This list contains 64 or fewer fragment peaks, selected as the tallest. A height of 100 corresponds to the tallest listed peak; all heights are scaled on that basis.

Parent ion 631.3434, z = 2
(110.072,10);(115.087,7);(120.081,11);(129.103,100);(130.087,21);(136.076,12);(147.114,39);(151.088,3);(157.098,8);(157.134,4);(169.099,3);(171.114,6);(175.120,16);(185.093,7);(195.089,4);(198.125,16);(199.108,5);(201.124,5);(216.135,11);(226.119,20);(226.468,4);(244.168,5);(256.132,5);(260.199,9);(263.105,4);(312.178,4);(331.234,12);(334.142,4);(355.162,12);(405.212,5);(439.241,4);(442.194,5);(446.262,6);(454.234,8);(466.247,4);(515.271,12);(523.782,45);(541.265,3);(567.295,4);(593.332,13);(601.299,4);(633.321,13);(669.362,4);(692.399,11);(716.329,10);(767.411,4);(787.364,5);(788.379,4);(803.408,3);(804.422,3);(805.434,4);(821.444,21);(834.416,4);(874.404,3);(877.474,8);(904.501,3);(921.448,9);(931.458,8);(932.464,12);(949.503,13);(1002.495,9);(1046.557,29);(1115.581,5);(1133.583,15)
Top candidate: KSPQEVFDALK
Posterior probability: 50%
Also possible: KSPQEVFDAIK [50%]
I/L variants: identical fragment masses.
Observed mass: 1260.672 Da
Peak labels, taking the likeliest candidate:
(110.072,10) unknown;(115.087,7) unknown;(120.081,11) imm(F);(129.103,100) y(1)-H2O+;(130.087,21) y(1)-NH3+;(136.076,12) unknown;(147.114,39) y(1)+;(151.088,3) unknown;(157.098,8) int(SP-CO);(157.134,4) unknown;(169.099,3) unknown;(171.114,6) unknown;(175.120,16) unknown;(185.093,7) int(SP);(195.089,4) unknown;(198.125,16) b(2)-H2O+;(199.108,5) b(2)-NH3+;(201.124,5) unknown;(216.135,11) b(2)+;(226.119,20) int(PQ);(226.468,4) unknown;(244.168,5) unknown;(256.132,5) unknown;(260.199,9) y(2)+;(263.105,4) int(FD);(312.178,4) unknown;(331.234,12) y(3)+;(334.142,4) int(FDA);(355.162,12) int(PQE);(405.212,5) unknown;(439.241,4) unknown;(442.194,5) int(SPQE);(446.262,6) y(4)+;(454.234,8) int(PQEV);(466.247,4) y(8)-H2O++;(515.271,12) y(9)-NH3++;(523.782,45) y(9)++;(541.265,3) unknown;(567.295,4) y(10)++;(593.332,13) y(5)+;(601.299,4) int(PQEVF);(633.321,13) unknown;(669.362,4) b(6)+;(692.399,11) y(6)+;(716.329,10) int(PQEVFD);(767.411,4) unknown;(787.364,5) unknown;(788.379,4) unknown;(803.408,3) unknown;(804.422,3) y(7)-NH3+;(805.434,4) unknown;(821.444,21) y(7)+;(834.416,4) unknown;(874.404,3) unknown;(877.474,8) unknown;(904.501,3) unknown;(921.448,9) unknown;(931.458,8) b(8)+;(932.464,12) unknown;(949.503,13) y(8)+;(1002.495,9) b(9)+;(1046.557,29) y(9)+;(1115.581,5) b(10)+;(1133.583,15) y(10)+

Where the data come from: Digest: trypsin. Fragmentation mode: HCD.